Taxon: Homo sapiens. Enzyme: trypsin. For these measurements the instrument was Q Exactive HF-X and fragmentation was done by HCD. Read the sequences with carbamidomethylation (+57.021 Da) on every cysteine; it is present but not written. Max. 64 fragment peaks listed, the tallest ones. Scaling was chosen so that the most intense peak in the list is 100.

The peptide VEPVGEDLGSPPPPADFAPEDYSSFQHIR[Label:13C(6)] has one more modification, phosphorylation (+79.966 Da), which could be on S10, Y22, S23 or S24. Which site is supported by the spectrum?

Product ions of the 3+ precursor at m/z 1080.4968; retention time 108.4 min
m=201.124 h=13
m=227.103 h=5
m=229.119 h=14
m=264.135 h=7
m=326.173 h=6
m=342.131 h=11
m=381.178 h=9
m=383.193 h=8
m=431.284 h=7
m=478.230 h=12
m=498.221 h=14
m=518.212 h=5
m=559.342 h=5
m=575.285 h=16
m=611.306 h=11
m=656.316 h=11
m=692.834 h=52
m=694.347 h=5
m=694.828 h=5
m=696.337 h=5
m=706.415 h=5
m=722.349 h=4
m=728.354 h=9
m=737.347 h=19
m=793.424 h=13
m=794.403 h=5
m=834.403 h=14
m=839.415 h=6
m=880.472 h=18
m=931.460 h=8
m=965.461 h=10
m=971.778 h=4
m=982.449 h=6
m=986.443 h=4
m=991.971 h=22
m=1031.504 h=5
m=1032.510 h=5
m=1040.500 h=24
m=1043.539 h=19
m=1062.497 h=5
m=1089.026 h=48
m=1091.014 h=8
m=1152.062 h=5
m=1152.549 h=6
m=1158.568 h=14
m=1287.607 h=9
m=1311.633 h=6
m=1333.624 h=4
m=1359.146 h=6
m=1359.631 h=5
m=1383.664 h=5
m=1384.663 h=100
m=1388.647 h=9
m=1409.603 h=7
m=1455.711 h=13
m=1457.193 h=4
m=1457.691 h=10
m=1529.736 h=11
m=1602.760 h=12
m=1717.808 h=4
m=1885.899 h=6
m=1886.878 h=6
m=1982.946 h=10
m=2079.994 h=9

The site is S10, and the peptide is written VEPVGEDLGS[Phospho]PPPPADFAPEDYSSFQHIR[Label:13C(6)]. Ion(s) y11++ at 692.834, y19++ at 1089.026 and y11 at 1384.663: match for S10, no match for Y22. Modification at S10 explains y11++ at 692.834, y19++ at 1089.026 and y11 at 1384.663; modification at S23 does not. A modification at S10 accounts for y11++ at 692.834, y19++ at 1089.026 and y11 at 1384.663, whereas one at S24 does not.

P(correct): 99%
Fragment matches: a2 201.124, int. EP 227.103, b2 229.119, b3 326.173, int. PED 342.131, int. PPAD 381.178, int. EPVG 383.193, y3 431.284, int. PPPAD 478.230, int. PVGED 498.221, y4 559.342, int. PPPPAD 575.285, b6 611.306, y11++ 692.834, y5 706.415, y12++ 728.354, b8 839.415, y7 880.472, b10-H3PO4 965.461, y17++ 991.971, y18-H2O++ 1031.504, y18++ 1040.500, y8 1043.539, y19++ 1089.026, y9 1158.568, y10 1287.607, y25-H3PO4++ 1359.146, y11 1384.663, y12 1455.711, y27-H3PO4++ 1457.193, y27-H3PO4++ iso1 1457.691, y13 1602.760, y14 1717.808, y16 1885.899, y17 1982.946, y18 2079.994